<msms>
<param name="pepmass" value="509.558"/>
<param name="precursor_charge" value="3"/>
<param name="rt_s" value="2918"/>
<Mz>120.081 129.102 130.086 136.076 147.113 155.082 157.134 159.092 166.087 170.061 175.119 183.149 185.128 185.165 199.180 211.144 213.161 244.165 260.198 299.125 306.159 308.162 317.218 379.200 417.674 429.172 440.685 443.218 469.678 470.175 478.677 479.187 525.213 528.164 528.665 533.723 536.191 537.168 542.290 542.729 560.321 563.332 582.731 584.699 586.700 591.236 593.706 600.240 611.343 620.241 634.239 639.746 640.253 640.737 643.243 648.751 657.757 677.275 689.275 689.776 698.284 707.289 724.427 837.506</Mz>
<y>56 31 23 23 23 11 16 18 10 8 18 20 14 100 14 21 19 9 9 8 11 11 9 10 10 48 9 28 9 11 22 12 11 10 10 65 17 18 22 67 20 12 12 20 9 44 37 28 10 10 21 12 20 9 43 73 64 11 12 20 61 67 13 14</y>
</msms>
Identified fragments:
| m/z | ion |
|---|---|
| 147.113 | y1 +K |
| 260.198 | y2 +L |
| 317.218 | y3 +G |
| 560.321 | y5 +GW |
| 542.729 | y9^2 |
| 600.240 | y10^2 +D |
| 657.757 | y11^2 +D |
| 707.289 | y12^2 +V |
| 213.161 | b2 +IV |
| 443.218 | b4 +DD |
| 129.102 | y1-H2O |
| 130.086 | y1-NH3 |
| 440.685 | y8-H2O^2 |
| 533.723 | y9-H2O^2 |
| 591.236 | y10-H2O^2 |
| 648.751 | y11-H2O^2 |
| 698.284 | y12-H2O^2 |
| 185.165 | a2 |
| 159.092 | imm W |
Putative peptide: IVDDWANDGWGLK plus a calcium ion in place of two protons (+37.947 Da), site not determined
Probability correct: 90%
Protein: Calnexin (CANX, P27824) | Neutral mass: 1525.652 Da

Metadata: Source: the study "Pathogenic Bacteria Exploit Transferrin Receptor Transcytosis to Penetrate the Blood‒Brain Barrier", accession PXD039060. Source species: Homo sapiens. Sample conditions: strain: HBMEC (human brain microvascular endothelial cells). Proteins were digested with trypsin. MS2 spectra: HCD, acquired on Q Exactive HF.